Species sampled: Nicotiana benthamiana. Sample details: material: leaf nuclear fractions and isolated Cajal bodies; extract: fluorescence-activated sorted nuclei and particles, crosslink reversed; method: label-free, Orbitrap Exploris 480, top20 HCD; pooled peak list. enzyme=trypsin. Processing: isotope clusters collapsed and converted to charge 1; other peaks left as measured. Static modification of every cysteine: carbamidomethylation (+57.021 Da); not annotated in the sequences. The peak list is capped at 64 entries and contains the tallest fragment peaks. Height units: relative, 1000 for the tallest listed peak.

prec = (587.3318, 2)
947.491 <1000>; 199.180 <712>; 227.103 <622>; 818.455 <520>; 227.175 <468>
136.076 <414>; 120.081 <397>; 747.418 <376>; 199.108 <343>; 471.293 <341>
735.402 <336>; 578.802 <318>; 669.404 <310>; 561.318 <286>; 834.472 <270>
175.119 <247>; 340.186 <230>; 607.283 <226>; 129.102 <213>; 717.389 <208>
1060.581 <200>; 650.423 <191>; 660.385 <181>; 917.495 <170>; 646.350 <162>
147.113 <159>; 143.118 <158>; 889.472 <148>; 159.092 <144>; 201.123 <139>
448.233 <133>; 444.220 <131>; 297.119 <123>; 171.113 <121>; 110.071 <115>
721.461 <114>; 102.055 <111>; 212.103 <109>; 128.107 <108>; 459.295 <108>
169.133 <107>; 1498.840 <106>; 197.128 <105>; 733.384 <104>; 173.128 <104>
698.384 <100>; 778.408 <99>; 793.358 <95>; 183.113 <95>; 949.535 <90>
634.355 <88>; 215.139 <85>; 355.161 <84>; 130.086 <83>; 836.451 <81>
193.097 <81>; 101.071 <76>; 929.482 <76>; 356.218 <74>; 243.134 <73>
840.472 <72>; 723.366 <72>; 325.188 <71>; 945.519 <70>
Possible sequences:
- ILEASVIICR (fairly high)
Modified residues: only the fixed ones | Molecular formula: C51H92N14O15S | Monoisotopic mass: 1172.6587 Da | Mass error: -8.2 ppm | Intensity explained: 34% | Observed mass: 1172.649 Da | Residues whose order the peaks leave open: I8-C9
Marked peaks: 175.119 = y1+ +R; 448.233 = y3+ +IC; 561.318 = y4+ +I; 660.385 = y5+ +V; 747.418 = y6+ +S; 818.455 = y7+ +A; 947.491 = y8+ +E; 1060.581 = y9+ +L; 227.175 = b2+ +IL; 356.218 = b3+ +E; 929.482 = y8-H2O+; 199.180 = a2+; 102.055 = imm. E